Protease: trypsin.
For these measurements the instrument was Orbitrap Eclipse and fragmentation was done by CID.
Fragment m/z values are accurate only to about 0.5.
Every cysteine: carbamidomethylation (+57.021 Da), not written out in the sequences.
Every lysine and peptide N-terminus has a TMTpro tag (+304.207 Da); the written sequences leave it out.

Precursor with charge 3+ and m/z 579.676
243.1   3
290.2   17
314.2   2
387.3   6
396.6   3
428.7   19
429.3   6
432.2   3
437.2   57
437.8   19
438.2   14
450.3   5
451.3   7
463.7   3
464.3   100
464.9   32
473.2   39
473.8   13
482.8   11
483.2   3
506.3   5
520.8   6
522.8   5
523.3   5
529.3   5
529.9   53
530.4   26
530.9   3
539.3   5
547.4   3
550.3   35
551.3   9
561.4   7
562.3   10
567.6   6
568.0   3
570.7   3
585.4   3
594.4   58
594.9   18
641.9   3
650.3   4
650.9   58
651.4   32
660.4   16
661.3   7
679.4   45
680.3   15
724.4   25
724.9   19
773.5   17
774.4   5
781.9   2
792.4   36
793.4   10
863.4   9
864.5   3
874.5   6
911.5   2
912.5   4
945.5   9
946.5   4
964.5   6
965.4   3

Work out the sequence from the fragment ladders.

With m/z 579.676 and charge 3+, the precursor has a neutral mass of 1736.006 Da.

In the y series, reading runs from the C-terminus and begins at water plus a proton (19.018):
y2 290.2: +271.2 = maybe D + R; order not shown
y3 437.2: +147.0 = F
y4 550.3: +113.1 = L/I
y5 679.4: +129.1 = E
y6 792.4: +113.0 = L/I
y7 863.4: +71.0 = A
y8 964.5: +101.1 = T
Remaining mass between the last y ion and MH+: 772.5 = a gap that this step does not resolve

Take a proton (1.007) as the start and read the b series from the N-terminus:
b2 547.4: +546.4 = maybe E + L/I, or N + Q, after taking off the terminal +304.21; order not shown
b3 660.4: +113.0 = L/I
b4 773.5: +113.1 = L/I
b5 874.5: +101.0 = T
b6 945.5: +71.0 = A

Together the steps give <546.4>LLTALELF<271.2>, with each open stretch written as its mass. Leu and Ile weigh the same, so both are written L.

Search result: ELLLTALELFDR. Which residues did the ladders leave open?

546.4: [+304.2071]-EL, 546.334 by calculation
271.2: DR, 271.128 by calculation
Whole peptide: calculated 1736.004 Da, measured 1736.006.

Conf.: secure
Fragment matches:
b6-18(2+) 464.3
b8(2+) 594.4
b9(2+) 650.9
y3 437.2
b7(2+) 529.9
y5 679.4
b6(2+) 473.2
y6 792.4
y4 550.3
b10(2+) 724.4
b5(2+) 437.8
y2 290.2
b4 773.5
b3 660.4
y5 iso1 680.3
y8(2+) 482.8
y6 iso1 793.4
b6 945.5
y7 863.4
y4 iso1 551.3
y8 964.5
b5 874.5
y9(2+) 539.3
b2-18 529.3
b2 547.4
b8-18(2+) 585.4
y7 iso1 864.5
y6(2+) 396.6
y7(2+) 432.2
b9-18(2+) 641.9
y8 iso1 965.4